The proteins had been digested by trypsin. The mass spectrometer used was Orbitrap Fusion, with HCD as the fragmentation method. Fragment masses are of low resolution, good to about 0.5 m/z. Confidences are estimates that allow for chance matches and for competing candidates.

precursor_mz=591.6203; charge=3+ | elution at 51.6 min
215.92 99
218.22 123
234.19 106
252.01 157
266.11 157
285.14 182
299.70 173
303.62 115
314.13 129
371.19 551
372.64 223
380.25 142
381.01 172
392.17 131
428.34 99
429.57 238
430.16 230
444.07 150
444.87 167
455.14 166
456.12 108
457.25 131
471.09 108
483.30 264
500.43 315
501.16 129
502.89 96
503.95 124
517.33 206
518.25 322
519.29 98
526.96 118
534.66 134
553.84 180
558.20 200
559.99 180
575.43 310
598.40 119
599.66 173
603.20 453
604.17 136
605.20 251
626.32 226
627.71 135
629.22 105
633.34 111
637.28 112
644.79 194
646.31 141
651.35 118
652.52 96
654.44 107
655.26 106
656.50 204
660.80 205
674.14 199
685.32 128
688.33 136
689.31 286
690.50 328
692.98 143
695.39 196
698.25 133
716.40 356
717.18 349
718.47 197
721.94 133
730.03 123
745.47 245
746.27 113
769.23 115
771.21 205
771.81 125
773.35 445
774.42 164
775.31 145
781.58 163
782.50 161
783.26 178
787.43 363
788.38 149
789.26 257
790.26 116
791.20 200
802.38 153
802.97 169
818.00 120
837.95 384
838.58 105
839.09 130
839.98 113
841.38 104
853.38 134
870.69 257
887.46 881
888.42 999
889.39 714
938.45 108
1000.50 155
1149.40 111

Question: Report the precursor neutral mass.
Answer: 1771.839 Da, where the mass equals 3 times (m/z − 1.00728).

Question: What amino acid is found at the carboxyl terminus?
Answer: Serine, symbol S.

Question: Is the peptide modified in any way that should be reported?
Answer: No modifications to list.

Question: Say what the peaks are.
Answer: 234.19 -> y2, 371.19 -> y3, 518.25 -> y4, 605.20 -> y5, 887.46 -> y8, 1000.50 -> y9, 716.40 -> y12²⁺, 626.32 -> b6, 773.35 -> b7 or y13²⁺, 519.29 -> y4+i

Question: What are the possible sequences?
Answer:
* VAGNFHFIPGQSFHQS: 99%

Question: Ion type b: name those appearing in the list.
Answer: b6.

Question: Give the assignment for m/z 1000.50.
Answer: The signal at m/z 1000.50 is annotated y9: the last 9 residues (IPGQSFHQS), charge 1+.

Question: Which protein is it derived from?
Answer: Endoplasmic reticulum vesicle transporter protein (At1g22200, A0A178WAG4), residues 214 to 229; the same sequence is also encoded elsewhere (other genes: 1).

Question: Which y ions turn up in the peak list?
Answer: y2, y3, y4, y5, y8, y9 and y12.